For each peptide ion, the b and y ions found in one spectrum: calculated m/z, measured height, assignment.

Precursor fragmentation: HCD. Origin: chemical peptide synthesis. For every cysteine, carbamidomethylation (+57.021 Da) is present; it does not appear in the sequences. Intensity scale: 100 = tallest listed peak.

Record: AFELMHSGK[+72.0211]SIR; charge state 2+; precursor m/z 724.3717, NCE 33
175.119 18 y1
219.113 49 b2
288.203 3 y2
348.155 61 b3
375.235 6 y3
428.735 30 y7^2
461.239 19 b4
494.256 10 y8^2
550.798 11 y9^2
575.351 3 y4
592.280 3 b5
615.319 11 y10^2
632.373 24 y5
688.853 8 y11^2
719.405 81 y6
729.339 4 b6
856.464 100 y7
987.504 69 y8
1073.508 4 b9
1100.588 25 y9
1229.631 19 y10

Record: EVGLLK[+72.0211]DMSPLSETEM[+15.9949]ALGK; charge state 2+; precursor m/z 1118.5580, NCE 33
147.113 53 y1
204.134 42 y2
229.118 51 b2
286.140 100 b3
317.218 36 y3
388.255 29 y4
399.224 92 b4
512.308 29 b5
535.291 31 y5
628.334 26 b11^2
765.381 32 y7
981.456 35 y9
1191.593 75 y11

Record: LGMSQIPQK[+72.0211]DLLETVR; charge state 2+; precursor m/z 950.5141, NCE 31
171.113 16 b2
175.119 19 y1
274.187 2 y2
302.153 6 b3
375.235 4 y3
389.185 2 b4
517.244 14 b5
523.298 1 y8^2
617.362 4 y5
630.328 5 b6
635.854 7 y10^2
727.381 2 b7
730.446 9 y6
845.473 6 y7
1045.589 8 y8
1170.582 3 b10
1173.647 1 y9
1270.700 100 y10
1383.784 6 y11
1511.843 1 y12
1598.875 1 y13

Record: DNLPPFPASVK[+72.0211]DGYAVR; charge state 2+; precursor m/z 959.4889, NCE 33
175.119 100 y1
230.077 62 b2
343.161 9 b3
565.309 43 y5
617.825 15 y11^2
680.336 6 y6
691.359 6 y12^2
788.412 38 y14^2
880.452 13 y7
979.521 4 y8
1066.553 6 y9
1137.590 7 y10
1234.643 58 y11
1381.711 7 y12
1478.764 15 y13
1575.817 9 y14

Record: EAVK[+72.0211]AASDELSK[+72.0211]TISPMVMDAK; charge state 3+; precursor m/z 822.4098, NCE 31
147.113 22 y1
201.087 46 b2
218.150 44 y2
282.147 13 y5^2
286.158 4 b5^2
333.177 21 y3
396.193 20 y7^2
464.217 41 y4
500.271 10 b4
543.769 3 b10^2
563.286 9 y5
571.309 8 b5
642.346 9 b6
646.833 4 y11^2
690.349 1 y12^2
694.326 10 y6
729.378 11 b7
737.867 3 b13^2
791.379 54 y7
794.409 10 b14^2
844.405 5 b8
878.411 100 y8
886.452 2 b16^2
973.447 32 b9
983.479 2 y18^2
991.495 27 y9
1083.537 1 y19^2
1086.531 9 b10
1092.543 46 y10
1173.563 1 b11
1292.659 2 y11
1379.691 3 y12

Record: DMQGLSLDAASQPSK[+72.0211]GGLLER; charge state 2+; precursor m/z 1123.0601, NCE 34
175.119 48 y1
247.075 8 b2
375.133 11 b3
432.155 25 b4
545.239 7 b5
587.351 9 y5
644.373 26 y6
844.489 7 y7
931.521 7 y8
1028.573 100 y9
1156.632 12 y10
1243.664 31 y11
1314.701 15 y12
1385.738 23 y13
1500.765 19 y14
1700.881 9 y16

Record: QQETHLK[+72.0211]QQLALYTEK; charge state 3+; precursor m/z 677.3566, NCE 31
147.113 32 y1
257.124 19 b2
276.155 31 y2
312.640 3 b5^2
369.182 6 b6^2
377.203 37 y3
386.167 1 b3
469.241 12 b7^2
483.269 6 y8^2
533.270 10 b8^2
540.266 47 y4
597.299 19 b9^2
624.274 4 b5
653.350 37 y5
653.841 1 b10^2
689.360 5 b11^2
724.388 100 y6
737.358 58 b6
772.428 1 y12^2
822.951 1 y13^2
827.433 3 b13^2
837.472 41 y7
877.957 1 b14^2
887.473 5 y14^2
937.474 15 b7
951.502 3 y15^2
965.530 20 y8
1065.532 12 b8
1093.589 19 y9
1193.591 2 b9
1293.705 4 y10
1406.789 2 y11